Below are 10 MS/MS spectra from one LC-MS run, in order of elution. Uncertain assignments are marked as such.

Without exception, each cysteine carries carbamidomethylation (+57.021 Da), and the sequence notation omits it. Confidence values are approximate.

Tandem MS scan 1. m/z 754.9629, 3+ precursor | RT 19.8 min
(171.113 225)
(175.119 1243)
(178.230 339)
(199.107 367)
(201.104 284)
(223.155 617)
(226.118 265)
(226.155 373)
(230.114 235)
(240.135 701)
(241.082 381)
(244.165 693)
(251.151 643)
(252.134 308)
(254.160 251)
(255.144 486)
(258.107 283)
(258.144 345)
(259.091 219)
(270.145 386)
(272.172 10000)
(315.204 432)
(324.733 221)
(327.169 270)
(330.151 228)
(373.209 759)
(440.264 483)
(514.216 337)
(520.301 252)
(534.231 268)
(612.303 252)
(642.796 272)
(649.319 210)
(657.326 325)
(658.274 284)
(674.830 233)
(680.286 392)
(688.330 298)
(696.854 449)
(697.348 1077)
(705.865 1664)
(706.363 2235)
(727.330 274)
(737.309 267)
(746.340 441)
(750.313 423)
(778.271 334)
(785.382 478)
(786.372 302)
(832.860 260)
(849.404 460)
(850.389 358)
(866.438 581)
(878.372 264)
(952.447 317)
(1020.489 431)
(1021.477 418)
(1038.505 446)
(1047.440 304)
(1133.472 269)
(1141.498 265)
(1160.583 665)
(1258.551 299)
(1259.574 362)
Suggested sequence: MPTQS[Phospho]DEEKS[Phospho]PSPTAEDPR as its M+1 isotope 0.30 or MPTQSDEEKS[Phospho]PS[Phospho]PTAEDPR as its M+1 isotope 0.20 or MPTQS[Phospho]DEEKSPS[Phospho]PTAEDPR as its M+1 isotope 0.15 or something unlisted 0.35
Peak assignments under the best match: [(175.119, "y(1)"), (201.104, "a(2)"), (252.134, "int. PTA-18"), (254.160, "y(2)-18"), (255.144, "y(2)-17"), (270.145, "int. PTA"), (272.172, "y(2)"), (327.169, "int. PTQ"), (330.151, "b(3)"), (514.216, "int. PTAED"), (688.330, "y(6)"), (785.382, "y(7)"), (952.447, "y(9)-17"), (1038.505, "y(10)-98")]

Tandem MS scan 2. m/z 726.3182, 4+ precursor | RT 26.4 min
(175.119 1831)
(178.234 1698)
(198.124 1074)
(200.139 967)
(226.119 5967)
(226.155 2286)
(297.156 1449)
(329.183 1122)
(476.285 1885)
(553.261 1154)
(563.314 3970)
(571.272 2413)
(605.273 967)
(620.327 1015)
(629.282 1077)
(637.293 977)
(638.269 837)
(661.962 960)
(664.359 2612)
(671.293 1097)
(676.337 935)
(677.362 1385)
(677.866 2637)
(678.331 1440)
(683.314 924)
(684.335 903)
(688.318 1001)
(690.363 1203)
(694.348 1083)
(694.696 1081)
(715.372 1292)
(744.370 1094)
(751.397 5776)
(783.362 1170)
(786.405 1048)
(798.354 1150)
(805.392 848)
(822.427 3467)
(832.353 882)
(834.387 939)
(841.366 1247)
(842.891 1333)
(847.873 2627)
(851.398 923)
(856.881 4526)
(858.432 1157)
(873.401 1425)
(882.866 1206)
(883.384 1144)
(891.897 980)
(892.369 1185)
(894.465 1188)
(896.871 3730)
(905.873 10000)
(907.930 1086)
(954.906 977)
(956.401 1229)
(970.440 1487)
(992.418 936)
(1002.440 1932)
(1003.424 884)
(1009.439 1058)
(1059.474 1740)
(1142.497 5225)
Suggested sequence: KPSGGSSKGTS[Phospho]RPGT[Phospho]PS[Phospho]AEAASTSSTLR 0.15 or KPSGGSSKGT[Phospho]SRPGT[Phospho]PS[Phospho]AEAASTSSTLR 0.10 or KPSGGSSKGT[Phospho]S[Phospho]RPGT[Phospho]PSAEAASTSSTLR 0.10 or KPS[Phospho]GGSSKGTS[Phospho]RPGT[Phospho]PSAEAASTSSTLR 0.10 or something unlisted 0.55
Peak assignments under the best match: [(175.119, "y(1)"), (226.155, "b(2)"), (476.285, "y(4)"), (563.314, "y(5)"), (664.359, "y(6)"), (751.397, "y(7)"), (786.405, "b(9)"), (805.392, "y(8)-17"), (822.427, "y(8)"), (891.897, "b(18)-98^2"), (956.401, "b(19)-98^2")]

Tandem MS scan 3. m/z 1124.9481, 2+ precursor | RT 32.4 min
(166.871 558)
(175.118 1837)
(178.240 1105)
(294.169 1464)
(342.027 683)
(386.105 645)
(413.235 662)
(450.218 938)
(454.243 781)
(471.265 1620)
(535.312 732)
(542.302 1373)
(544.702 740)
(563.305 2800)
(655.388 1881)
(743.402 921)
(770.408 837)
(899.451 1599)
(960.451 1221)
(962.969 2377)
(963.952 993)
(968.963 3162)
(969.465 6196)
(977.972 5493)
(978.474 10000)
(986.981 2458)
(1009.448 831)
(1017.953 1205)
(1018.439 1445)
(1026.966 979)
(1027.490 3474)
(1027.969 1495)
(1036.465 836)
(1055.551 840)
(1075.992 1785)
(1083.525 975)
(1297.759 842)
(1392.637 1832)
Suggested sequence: RHSS[Phospho]LPT[Phospho]ES[Phospho]DEDIAPAQR 0.55 or RHS[Phospho]SLPT[Phospho]ES[Phospho]DEDIAPAQR 0.30 or something unlisted 0.15
Peak assignments under the best match: [(175.118, "y(1)"), (294.169, "b(2)"), (450.218, "b(4)-98"), (454.243, "y(4)-17"), (471.265, "y(4)"), (542.302, "y(5)"), (563.305, "b(5)-98"), (655.388, "y(6)"), (770.408, "y(7)"), (899.451, "y(8)")]

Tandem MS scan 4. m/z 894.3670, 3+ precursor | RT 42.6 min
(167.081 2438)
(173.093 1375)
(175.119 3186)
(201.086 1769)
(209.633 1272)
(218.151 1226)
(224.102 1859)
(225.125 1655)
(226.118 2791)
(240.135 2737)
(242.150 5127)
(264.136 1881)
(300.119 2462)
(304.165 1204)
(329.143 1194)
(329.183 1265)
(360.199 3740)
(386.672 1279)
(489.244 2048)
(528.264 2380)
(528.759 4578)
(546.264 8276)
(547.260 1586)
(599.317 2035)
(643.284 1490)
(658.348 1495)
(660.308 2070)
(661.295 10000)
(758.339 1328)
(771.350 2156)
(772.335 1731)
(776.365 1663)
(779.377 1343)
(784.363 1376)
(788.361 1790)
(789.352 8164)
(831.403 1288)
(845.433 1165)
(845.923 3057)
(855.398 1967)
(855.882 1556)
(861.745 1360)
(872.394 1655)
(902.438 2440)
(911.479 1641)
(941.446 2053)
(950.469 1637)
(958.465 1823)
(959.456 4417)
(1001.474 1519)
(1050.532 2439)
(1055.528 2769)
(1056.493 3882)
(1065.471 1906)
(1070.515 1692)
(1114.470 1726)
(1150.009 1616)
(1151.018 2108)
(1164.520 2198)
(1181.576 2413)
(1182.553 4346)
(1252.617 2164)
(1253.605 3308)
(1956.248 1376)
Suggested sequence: LQST[Phospho]EFS[Phospho]PSGSEAGSPGLQN[Deamidated]GEGQR 0.85 or something unlisted 0.15
Peak assignments: [(173.093, "int. EA-28"), (175.119, "y(1)"), (201.086, "int. EA"), (225.125, "b(2)-17"), (242.150, "b(2)"), (329.183, "b(3)"), (360.199, "y(3)"), (489.244, "y(4)"), (528.759, "y(10)^2"), (546.264, "y(5)"), (643.284, "y(6)-18"), (661.295, "y(6)"), (771.350, "y(7)-18"), (772.335, "y(7)-17"), (789.352, "y(7)"), (855.882, "y(18)-18^2"), (902.438, "y(8)"), (941.446, "y(9)-18"), (959.456, "y(9)"), (1182.553, "y(12)-18"), (1253.605, "y(13)-18")]

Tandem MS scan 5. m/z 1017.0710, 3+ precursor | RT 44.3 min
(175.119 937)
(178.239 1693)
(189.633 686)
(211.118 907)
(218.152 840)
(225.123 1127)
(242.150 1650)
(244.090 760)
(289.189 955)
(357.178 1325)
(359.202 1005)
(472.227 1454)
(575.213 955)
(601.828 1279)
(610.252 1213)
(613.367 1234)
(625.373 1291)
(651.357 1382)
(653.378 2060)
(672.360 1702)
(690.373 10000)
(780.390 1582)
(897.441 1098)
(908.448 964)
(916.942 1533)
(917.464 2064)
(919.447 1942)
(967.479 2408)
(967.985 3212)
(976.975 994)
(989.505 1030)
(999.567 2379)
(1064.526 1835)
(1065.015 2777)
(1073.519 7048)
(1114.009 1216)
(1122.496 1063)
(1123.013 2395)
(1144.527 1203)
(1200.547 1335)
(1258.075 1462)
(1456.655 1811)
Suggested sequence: LQDS[Phospho]S[Phospho]DPDTGSEEEVSSRLS[Phospho]PPHSPR 0.60 or LQDS[Phospho]S[Phospho]DPDTGSEEEVS[Phospho]SRLSPPHSPR 0.15 or LQDS[Phospho]S[Phospho]DPDTGSEEEVSS[Phospho]RLSPPHSPR 0.10
Peak assignments under the best match: [(175.119, "y(1)"), (225.123, "b(2)-17"), (242.150, "b(2)"), (244.090, "int. QD"), (357.178, "b(3)"), (359.202, "y(3)"), (601.828, "y(11)-98^2"), (651.357, "y(12)-98^2"), (672.360, "y(6)-18"), (690.373, "y(6)"), (780.390, "y(14)-98^2"), (916.942, "y(17)-98^2"), (967.479, "y(18)-98^2"), (967.985, "y(18)-98^2+i"), (1073.519, "y(20)-98^2"), (1122.496, "y(20)^2")]

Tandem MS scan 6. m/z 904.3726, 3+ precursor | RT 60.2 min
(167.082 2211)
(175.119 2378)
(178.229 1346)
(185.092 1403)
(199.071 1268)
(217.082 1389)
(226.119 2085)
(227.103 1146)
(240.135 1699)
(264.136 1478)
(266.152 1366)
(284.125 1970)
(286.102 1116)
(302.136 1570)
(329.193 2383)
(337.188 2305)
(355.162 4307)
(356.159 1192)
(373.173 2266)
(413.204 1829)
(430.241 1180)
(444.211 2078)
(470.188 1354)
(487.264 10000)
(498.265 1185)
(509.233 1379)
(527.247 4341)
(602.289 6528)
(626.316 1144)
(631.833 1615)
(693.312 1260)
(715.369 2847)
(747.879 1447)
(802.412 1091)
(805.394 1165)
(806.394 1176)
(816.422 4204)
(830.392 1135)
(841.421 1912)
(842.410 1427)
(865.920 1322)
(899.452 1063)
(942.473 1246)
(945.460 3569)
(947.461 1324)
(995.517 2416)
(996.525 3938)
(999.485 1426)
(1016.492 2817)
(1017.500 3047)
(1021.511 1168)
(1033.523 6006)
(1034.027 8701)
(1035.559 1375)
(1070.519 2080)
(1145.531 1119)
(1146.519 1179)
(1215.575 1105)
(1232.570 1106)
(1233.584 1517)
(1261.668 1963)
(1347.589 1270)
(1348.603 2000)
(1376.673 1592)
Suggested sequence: S[Phospho]SCSEYSPSPSLDSEAETLDGGPTR as its M+2 isotope 0.35 or SSCSEYS[Phospho]PSPSLDSEAETLDGGPTR as its M+2 isotope 0.20 or SSCS[Phospho]EYSPSPSLDSEAETLDGGPTR as its M+2 isotope 0.10 or SS[Phospho]CSEYSPSPSLDSEAETLDGGPTR as its M+2 isotope 0.10 or something unlisted 0.25
Peak assignments under the best match: [(175.119, "y(1)"), (284.125, "int. AET-18"), (302.136, "int. AET"), (413.204, "int. PSLD"), (430.241, "y(4)"), (487.264, "y(5)"), (602.289, "y(6)"), (715.369, "y(7)"), (816.422, "y(8)"), (945.460, "y(9)"), (999.485, "y(10)-17"), (1016.492, "y(10)"), (1017.500, "y(10)+i"), (1145.531, "y(11)"), (1232.570, "y(12)"), (1233.584, "y(12)+i"), (1347.589, "y(13)"), (1348.603, "y(13)+i")]

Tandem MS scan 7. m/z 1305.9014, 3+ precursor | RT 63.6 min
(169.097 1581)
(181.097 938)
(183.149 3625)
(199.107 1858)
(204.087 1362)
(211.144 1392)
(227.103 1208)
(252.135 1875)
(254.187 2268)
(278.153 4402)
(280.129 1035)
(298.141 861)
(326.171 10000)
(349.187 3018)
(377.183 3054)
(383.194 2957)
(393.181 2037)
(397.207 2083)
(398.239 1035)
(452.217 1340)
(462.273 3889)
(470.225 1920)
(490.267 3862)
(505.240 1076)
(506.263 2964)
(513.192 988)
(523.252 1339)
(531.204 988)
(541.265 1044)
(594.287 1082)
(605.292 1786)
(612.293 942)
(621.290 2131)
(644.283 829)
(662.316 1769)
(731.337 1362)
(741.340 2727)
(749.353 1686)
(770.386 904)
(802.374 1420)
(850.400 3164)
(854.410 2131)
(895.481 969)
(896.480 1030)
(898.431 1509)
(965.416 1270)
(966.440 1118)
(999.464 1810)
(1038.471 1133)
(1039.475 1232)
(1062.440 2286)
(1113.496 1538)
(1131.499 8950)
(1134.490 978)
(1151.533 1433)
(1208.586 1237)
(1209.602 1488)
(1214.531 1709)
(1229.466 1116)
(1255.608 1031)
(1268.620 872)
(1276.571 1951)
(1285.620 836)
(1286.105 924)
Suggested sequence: EPAPLN[Deamidated]GSAAELPAT[Phospho]KEENQTGPTTTPS[Phospho]DTQDLDMK 0.85 or something unlisted 0.15
Peak assignments: [(199.107, "a(2)"), (227.103, "b(2)"), (278.153, "y(2)"), (280.129, "b(3)-18"), (298.141, "b(3)"), (326.171, "int. PLN[Deamidated]"), (377.183, "b(4)-18"), (383.194, "int. PLN[Deamidated]G"), (393.181, "y(3)"), (397.207, "int. APLN[Deamidated]"), (470.225, "int. PLN[Deamidated]GS"), (490.267, "b(5)-18"), (506.263, "y(4)"), (541.265, "int. PLN[Deamidated]GSA"), (605.292, "b(6)-18"), (621.290, "y(5)"), (662.316, "b(7)-18"), (731.337, "y(6)-18"), (749.353, "y(6)"), (850.400, "y(7)"), (965.416, "y(8)"), (966.440, "y(18)-98^2"), (1038.471, "b(11)"), (1039.475, "b(11)+i"), (1131.499, "y(10)-98"), (1229.466, "y(10)")]

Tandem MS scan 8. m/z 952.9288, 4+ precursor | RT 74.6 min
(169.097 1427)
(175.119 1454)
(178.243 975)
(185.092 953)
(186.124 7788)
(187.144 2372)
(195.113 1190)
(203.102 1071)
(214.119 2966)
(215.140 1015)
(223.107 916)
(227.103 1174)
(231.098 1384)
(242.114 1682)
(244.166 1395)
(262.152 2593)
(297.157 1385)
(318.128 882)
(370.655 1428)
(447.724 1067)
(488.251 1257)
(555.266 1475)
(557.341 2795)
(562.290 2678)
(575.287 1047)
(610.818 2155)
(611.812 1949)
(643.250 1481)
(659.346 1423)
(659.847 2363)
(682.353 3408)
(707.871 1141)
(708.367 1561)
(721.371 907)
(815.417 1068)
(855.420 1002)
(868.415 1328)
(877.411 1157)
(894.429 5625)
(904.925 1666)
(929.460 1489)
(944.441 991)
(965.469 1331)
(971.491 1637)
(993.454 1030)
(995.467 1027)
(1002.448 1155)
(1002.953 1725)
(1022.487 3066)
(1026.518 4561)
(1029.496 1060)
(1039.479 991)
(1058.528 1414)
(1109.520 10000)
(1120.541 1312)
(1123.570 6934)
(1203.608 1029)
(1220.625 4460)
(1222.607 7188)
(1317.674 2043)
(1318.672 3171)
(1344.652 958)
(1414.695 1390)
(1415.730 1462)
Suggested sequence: TLGS[Phospho]QSFNTSDSTMLTPPSS[Phospho]PPPPPPPNEEPATLR as its M+1 isotope 0.10 or TLGS[Phospho]QSFNTSDSTMLT[Phospho]PPSSPPPPPPPNEEPATLR as its M+1 isotope 0.05 or TLGSQS[Phospho]FNTSDSTMLTPPSS[Phospho]PPPPPPPNEEPATLR as its M+1 isotope 0.05 or TLGSQS[Phospho]FNTSDSTMLT[Phospho]PPSSPPPPPPPNEEPATLR as its M+1 isotope 0.05 or something unlisted 0.75
Peak assignments under the best match: [(175.119, "y(1)"), (186.124, "y(3)-18^2"), (187.144, "a(2)"), (215.140, "b(2)"), (244.166, "a(3)"), (557.341, "y(5)"), (562.290, "y(10)^2"), (610.818, "y(11)^2"), (643.250, "int. PPSS[Phospho]PP"), (659.346, "y(12)^2"), (659.847, "y(12)^2+i"), (707.871, "y(13)^2"), (708.367, "y(13)^2+i"), (815.417, "y(7)"), (929.460, "y(8)"), (1026.518, "y(9)"), (1123.570, "y(10)"), (1203.608, "y(11)-17"), (1220.625, "y(11)"), (1317.674, "y(12)"), (1318.672, "y(12)+i")]

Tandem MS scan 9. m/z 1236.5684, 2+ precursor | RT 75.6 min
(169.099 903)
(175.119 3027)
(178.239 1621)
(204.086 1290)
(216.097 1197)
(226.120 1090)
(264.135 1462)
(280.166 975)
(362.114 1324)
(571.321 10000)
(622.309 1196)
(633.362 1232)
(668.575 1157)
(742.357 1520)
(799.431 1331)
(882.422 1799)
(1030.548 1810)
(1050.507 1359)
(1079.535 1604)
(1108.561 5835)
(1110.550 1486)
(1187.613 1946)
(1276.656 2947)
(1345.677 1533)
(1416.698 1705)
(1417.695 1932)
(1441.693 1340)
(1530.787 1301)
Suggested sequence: SQPPS[Phospho]PGLIAS[Phospho]PAPPDLDPEAVR as its M+1 isotope 0.90
Peak assignments: [(169.099, "int. PA"), (175.119, "y(1)"), (216.097, "b(2)"), (226.120, "int. QP"), (362.114, "int. PPS[Phospho]"), (571.321, "y(5)"), (799.431, "y(7)"), (1079.535, "y(21)-98^2"), (1108.561, "y(10)"), (1276.656, "y(12)"), (1345.677, "y(13)-98"), (1416.698, "y(14)-98"), (1417.695, "y(14)-98+i")]

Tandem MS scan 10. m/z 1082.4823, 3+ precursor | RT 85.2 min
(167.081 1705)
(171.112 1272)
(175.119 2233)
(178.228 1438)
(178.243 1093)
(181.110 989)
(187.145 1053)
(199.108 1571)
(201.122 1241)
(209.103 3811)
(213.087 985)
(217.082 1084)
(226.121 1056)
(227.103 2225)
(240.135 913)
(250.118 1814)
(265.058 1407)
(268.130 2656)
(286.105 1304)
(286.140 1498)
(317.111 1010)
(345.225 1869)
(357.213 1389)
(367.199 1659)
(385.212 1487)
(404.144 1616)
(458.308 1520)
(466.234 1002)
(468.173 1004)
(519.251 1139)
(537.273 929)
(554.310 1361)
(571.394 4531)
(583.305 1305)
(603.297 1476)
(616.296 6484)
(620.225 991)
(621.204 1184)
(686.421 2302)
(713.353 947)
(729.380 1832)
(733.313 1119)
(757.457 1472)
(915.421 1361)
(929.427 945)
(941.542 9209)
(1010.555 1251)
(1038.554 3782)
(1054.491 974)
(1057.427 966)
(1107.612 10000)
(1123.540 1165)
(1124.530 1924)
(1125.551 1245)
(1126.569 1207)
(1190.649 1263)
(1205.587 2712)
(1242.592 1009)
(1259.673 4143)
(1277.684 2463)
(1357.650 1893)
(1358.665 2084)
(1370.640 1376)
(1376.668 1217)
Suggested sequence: DTSSNDINGGVEPTPSTVS[Phospho]TPS[Phospho]PSADLLGLR as its M+1 isotope 0.25 or DTSSNDINGGVEPTPST[Phospho]VSTPS[Phospho]PSADLLGLR as its M+1 isotope 0.20 or DTSSNDINGGVEPTPSTVST[Phospho]PS[Phospho]PSADLLGLR as its M+1 isotope 0.15 or DTSSNDIN[Deamidated]GGVEPTPS[Phospho]TVSTPS[Phospho]PSADLLGLR 0.10 or something unlisted 0.30
Peak assignments under the best match: [(175.119, "y(1)"), (217.082, "b(2)"), (268.130, "int. GVE-18"), (286.105, "b(3)-18"), (286.140, "int. GVE"), (317.111, "int. SND"), (345.225, "y(3)"), (404.144, "int. SSND"), (458.308, "y(4)"), (554.310, "y(11)-98^2"), (571.394, "y(5)"), (603.297, "y(11)^2"), (620.225, "b(6)"), (686.421, "y(6)"), (733.313, "b(7)"), (757.457, "y(7)"), (929.427, "y(17)^2"), (941.542, "y(9)"), (1010.555, "y(10)-98"), (1107.612, "y(11)-98"), (1205.587, "y(11)"), (1370.640, "y(26)^2")]

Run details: Species: Mus musculus. Mice were injected in the cortex or striatum with mouse alpha-synuclein preformed fibrils (PFFs) or monomeric alpha-synuclein as control to model early synucleinopathy. Phosphoproteomics of sensorimotor cortex homogenates 3 months post-injection compares PFF- versus monomer-injected animals for each injection site. Sample details: strain: C57; material: sensorimotor cortex homogenate; treatment: monomeric alpha-synuclein (control); time: 3 months post-injection; extract: phosphopeptide enrichment (PolyMAC). Protein digestion was performed with trypsin. Tandem mass spectra were obtained on Orbitrap Fusion Lumos by means of HCD fragmentation.